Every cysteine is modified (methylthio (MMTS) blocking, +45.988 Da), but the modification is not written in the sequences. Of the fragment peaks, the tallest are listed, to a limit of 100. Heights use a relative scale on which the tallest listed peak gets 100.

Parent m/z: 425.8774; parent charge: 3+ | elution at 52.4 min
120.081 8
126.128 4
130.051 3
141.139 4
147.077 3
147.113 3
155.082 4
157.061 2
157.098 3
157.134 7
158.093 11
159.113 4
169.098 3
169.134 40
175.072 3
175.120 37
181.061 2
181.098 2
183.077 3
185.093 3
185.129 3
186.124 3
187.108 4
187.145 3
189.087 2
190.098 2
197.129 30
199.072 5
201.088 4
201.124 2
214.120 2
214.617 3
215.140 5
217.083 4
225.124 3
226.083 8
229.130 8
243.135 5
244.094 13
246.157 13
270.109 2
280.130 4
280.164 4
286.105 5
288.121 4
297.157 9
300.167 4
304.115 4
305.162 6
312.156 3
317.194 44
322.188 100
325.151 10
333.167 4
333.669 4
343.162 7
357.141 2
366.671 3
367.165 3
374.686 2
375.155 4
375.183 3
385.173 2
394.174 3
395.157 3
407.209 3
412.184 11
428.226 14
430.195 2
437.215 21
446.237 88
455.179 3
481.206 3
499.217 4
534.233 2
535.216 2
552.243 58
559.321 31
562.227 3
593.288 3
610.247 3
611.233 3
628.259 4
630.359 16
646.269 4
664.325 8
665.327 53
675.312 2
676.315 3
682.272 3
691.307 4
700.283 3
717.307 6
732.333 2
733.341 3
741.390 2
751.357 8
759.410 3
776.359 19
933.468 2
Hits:
  ENVSSEALEAAR, probability 0.99
Molecular formula: C51H86N16O22
Calculated monoisotopic mass: 1274.6103 Da
Precursor mass error: +0.1 ppm
Matched intensity: 40%
Observed mass: 1274.610 Da
Identified fragments: [(175.120, "y1"), (246.157, "y2"), (317.194, "y3"), (446.237, "y4"), (559.321, "y5"), (280.164, "y5²⁺"), (630.359, "y6"), (933.468, "y9"), (244.094, "b2"), (343.162, "b3"), (430.195, "b4"), (646.269, "b6"), (717.307, "b7"), (158.093, "y1-NH3"), (229.130, "y2-NH3"), (300.167, "y3-NH3"), (428.226, "y4-H2O"), (214.617, "y4-H2O²⁺"), (741.390, "y7-H2O"), (226.083, "b2-H2O"), (325.151, "b3-H2O"), (412.184, "b4-H2O"), (499.217, "b5-H2O"), (628.259, "b6-H2O"), (700.283, "b7-NH3"), (270.109, "internal-SEA-H2O"), (286.105, "internal-SSE-H2O"), (288.121, "internal-SEA"), (304.115, "internal-SSE"), (375.155, "internal-SSEA")]

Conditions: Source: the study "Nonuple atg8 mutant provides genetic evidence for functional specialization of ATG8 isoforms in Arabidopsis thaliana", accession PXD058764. Sample origin: Arabidopsis thaliana. Seedlings in ½ MS or nitrogen-free ½ MS overnight, 50 µM biotin 1 h; streptavidin pull-down, on-bead trypsin digestion; nanoLC C18 120 min gradient, Orbitrap Exploris 480 DDA with FAIMS (CV −45/−60/−75 V). Sample details: strain: Col-0; material: seedlings, 7-day-old; extract: streptavidin pull-down of biotinylated proteins, on-bead trypsin digest. Digested with trypsin. Recorded with HCD fragmentation (instrument: Orbitrap Exploris 480).